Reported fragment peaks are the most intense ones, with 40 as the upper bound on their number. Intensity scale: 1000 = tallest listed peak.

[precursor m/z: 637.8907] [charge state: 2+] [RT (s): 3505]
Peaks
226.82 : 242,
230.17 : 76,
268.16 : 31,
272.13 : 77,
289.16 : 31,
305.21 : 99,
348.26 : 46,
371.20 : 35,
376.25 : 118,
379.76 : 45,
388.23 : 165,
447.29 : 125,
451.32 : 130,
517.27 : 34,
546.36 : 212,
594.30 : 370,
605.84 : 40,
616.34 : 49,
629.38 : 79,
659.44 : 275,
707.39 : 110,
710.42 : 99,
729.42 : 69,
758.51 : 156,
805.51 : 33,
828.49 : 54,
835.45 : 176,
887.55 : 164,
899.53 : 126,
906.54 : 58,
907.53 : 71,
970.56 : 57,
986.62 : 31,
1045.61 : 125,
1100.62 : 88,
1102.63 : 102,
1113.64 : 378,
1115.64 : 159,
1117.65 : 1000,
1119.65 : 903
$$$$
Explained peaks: 289.16 -> y2 | 388.23 -> y3 | 517.27 -> y4 | 616.34 -> y5 | 729.42 -> y6 | 828.49 -> y7 | 899.53 -> y8 | 376.25 -> b1 | 447.29 -> b2 | 546.36 -> b3 | 659.44 -> b4 | 758.51 -> b5 | 887.55 -> b6 | 986.62 -> b7 | 272.13 -> y2-NH3 | 371.20 -> y3-NH3 | 348.26 -> a1 | 629.38 -> precursor-NH3++ | 305.21 -> intact tag
Sequences that fit:
- [TMTpro]-AAVLVEVNR (99%)
Modifications: a TMTpro tag on the N-terminus; Explained intensity: 31%; Bonds covered: 7 of 8; Precursor neutral mass: 1273.767 Da; Residues whose order the peaks leave open: N8-R9

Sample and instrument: Proteins were subjected to digestion with trypsin. MS/MS acquired on Orbitrap Fusion Lumos.